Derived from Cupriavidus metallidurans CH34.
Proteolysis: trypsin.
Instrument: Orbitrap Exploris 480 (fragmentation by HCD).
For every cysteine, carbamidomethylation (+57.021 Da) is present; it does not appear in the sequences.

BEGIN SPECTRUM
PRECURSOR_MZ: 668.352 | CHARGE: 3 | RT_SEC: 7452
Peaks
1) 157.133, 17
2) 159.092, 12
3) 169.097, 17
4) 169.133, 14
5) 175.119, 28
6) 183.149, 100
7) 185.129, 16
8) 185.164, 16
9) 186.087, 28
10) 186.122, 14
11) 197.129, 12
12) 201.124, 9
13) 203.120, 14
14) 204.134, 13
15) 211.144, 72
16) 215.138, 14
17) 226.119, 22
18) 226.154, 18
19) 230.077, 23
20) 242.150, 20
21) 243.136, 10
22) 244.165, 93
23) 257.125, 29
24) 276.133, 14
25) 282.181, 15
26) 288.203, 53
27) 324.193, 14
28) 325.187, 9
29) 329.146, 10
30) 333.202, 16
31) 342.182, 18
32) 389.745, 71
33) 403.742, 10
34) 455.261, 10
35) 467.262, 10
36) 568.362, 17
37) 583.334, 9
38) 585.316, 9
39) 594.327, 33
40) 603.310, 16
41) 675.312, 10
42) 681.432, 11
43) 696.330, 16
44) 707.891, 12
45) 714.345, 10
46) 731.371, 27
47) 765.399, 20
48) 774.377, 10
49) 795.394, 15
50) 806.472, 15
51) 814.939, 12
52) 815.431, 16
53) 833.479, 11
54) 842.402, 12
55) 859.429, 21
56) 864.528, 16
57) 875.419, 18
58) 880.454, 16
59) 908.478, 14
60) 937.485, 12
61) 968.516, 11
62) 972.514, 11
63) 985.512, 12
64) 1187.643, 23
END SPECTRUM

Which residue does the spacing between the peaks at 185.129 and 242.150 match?
It works out to 57.021, which fits glycine (G) (residue mass 57.021).

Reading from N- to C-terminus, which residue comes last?
Arginine, R.

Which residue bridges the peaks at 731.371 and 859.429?
Difference 128.058, in line with glutamine (Q) (residue mass 128.059).

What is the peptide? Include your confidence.
  LAGVEIYEGVLQQEADIR | confident

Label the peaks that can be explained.
157.133 (a2) | 175.119 (y1) | 185.129 (b2) | 242.150 (b3) | 288.203 (y2) | 603.310 (y5) | 714.345 (y6-NH3) | 731.371 (y6) | 842.402 (y7-NH3) | 859.429 (y7) | 972.514 (y8)

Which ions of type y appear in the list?
y1, y2, y5, y6, y7 and y8.

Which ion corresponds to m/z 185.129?
The peak at m/z 185.129 comes from b2, that is, the first 2 residues (LA), charge 1+.

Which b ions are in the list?
b2 and b3.